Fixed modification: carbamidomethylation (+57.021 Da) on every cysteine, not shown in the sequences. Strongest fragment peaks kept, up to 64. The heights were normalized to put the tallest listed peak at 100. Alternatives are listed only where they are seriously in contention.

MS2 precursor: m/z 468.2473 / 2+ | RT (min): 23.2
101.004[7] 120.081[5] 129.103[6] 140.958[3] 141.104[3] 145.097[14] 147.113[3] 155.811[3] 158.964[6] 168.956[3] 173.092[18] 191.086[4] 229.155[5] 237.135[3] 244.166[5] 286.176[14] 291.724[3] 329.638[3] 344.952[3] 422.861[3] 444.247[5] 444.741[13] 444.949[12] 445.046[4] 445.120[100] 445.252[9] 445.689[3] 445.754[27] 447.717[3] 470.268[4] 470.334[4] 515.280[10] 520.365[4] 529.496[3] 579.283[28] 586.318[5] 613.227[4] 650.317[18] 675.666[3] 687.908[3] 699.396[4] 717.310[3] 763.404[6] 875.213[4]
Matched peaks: 147.113 y_1, 579.283 y_5, 650.317 y_6, 763.404 y_7, 173.092 b_2, 286.176 b_3, 129.103 y_1-H2O, 515.280 y_5-CH4SO, 586.318 y_6-CH4SO, 145.097 a_2
First choice: TALAPSTM[Oxidation]K (prob. 95%)
Chemical formula: C39H70N10O14S; Calculated monoisotopic mass: 934.4794 Da; Precursor mass error: +0.7 ppm; Neutral mass: 934.480 Da; Cleavage: one end was not made by the enzyme; Order not fixed by the main ion series: T1-A2, P5-M8

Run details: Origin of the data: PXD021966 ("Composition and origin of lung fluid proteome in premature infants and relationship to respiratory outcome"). Origin (species): Homo sapiens. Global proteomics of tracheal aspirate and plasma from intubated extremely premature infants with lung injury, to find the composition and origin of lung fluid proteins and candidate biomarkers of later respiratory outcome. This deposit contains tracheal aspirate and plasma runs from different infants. Conditions of this sample: material: tracheal aspirate; clinical group: intubated premature infant with lung injury. The protease here was trypsin. The instrument in this experiment was Q Exactive; ions were fragmented by HCD.